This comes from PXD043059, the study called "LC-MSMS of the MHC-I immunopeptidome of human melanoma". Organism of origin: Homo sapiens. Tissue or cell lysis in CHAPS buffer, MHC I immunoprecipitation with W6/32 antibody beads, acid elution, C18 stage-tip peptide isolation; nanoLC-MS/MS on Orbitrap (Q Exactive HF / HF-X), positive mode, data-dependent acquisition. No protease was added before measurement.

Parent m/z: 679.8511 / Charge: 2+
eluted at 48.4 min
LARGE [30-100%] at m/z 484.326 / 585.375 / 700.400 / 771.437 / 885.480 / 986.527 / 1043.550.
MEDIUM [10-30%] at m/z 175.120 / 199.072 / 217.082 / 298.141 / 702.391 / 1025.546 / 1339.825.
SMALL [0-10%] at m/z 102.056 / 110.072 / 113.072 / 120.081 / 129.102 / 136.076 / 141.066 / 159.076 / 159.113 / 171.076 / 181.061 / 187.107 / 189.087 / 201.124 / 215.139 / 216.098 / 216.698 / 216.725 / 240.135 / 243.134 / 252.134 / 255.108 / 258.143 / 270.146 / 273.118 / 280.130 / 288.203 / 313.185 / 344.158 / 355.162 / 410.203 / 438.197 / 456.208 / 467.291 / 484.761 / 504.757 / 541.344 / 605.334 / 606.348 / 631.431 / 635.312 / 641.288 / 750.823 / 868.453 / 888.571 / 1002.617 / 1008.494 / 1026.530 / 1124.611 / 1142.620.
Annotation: {"y1": 175.120, "y2": 288.203, "y4": 484.326, "y5": 585.375, "y6": 700.400, "y7": 771.437, "y8": 885.480, "y9": 986.527, "y10": 1043.550, "y11": 1142.620, "b2": 217.082, "y8-NH3": 868.453, "y9-H2O^2": 484.761, "y10-H2O": 1025.546, "y10-NH3": 1026.530, "y11-H2O": 1124.611, "b2-H2O": 199.072, "b3-H2O": 298.141, "b4-H2O": 355.162, "b5-H2O": 456.208, "b7-H2O": 641.288, "a1": 102.056, "a2": 189.087, "internal GT-H2O": 141.066, "internal GT": 159.076, "internal SV-CO": 159.113, "internal SV": 187.107, "internal TN": 216.098, "internal VGT-H2O": 240.135, "internal GTN-H2O": 255.108, "internal VGT": 258.143, "internal GTN": 273.118, "internal GTNA": 344.158}
Best candidate: ESVGTNADTPVLR, very high
PTMs: none
Elemental formula: C56H95N17O22
Share of listed intensity explained: 80%
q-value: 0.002
Organism: Homo sapiens
Measured neutral mass: 1357.688 Da
Order not fixed by the main ion series: E1-S2, P10-V11